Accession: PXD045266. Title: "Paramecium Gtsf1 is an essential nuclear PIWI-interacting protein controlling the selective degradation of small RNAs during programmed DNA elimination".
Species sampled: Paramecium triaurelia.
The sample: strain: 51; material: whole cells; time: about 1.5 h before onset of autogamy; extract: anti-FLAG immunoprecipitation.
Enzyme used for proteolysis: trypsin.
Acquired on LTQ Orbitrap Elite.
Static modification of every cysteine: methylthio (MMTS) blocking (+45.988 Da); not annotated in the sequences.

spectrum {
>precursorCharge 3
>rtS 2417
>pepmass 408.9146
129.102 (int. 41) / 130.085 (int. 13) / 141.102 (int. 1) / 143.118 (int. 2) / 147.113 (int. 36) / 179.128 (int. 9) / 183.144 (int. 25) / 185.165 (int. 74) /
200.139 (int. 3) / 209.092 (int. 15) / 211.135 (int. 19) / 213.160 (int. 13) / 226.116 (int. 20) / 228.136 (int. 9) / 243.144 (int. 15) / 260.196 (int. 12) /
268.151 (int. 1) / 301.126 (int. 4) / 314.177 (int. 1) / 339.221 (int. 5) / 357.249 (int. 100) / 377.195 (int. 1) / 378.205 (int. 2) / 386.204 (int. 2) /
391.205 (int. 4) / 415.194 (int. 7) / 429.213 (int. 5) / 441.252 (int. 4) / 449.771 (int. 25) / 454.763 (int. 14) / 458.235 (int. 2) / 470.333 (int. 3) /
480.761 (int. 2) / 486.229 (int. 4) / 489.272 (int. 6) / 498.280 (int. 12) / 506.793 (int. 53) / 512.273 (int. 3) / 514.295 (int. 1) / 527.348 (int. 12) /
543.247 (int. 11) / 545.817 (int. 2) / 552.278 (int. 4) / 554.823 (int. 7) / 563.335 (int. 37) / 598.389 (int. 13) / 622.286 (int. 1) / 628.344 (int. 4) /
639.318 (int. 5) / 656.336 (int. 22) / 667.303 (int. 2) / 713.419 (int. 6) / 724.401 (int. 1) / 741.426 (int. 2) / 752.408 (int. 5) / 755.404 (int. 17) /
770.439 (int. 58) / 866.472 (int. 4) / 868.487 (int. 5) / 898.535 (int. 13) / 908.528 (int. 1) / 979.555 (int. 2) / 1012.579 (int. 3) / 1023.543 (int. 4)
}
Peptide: VINKGDAGIPIK
Reliability: 99%
Calculated monoisotopic mass: 1223.7238 Da; Matched intensity: 72%; Bond coverage: 10 of 11; Neutral mass: 1223.722 Da
Peak labels: 147.113 y1, 260.196 y2, 357.249 y3, 179.128 y3^2, 470.333 y4, 598.389 y6, 713.419 y7, 770.439 y8, 898.535 y9, 449.771 y9^2, 1012.579 y10, 506.793 y10^2, 563.335 y11^2, 213.160 b2, 314.177 b6^2, 755.404 b8, 378.205 b8^2, 868.487 b9, 129.102 y1-H2O, 130.085 y1-NH3, 498.280 y10-NH3^2, 554.823 y11-NH3^2, 185.165 a2, 200.139 int. IN-CO, 228.136 int. IN, 243.144 int. NK, 415.194 int. NKGD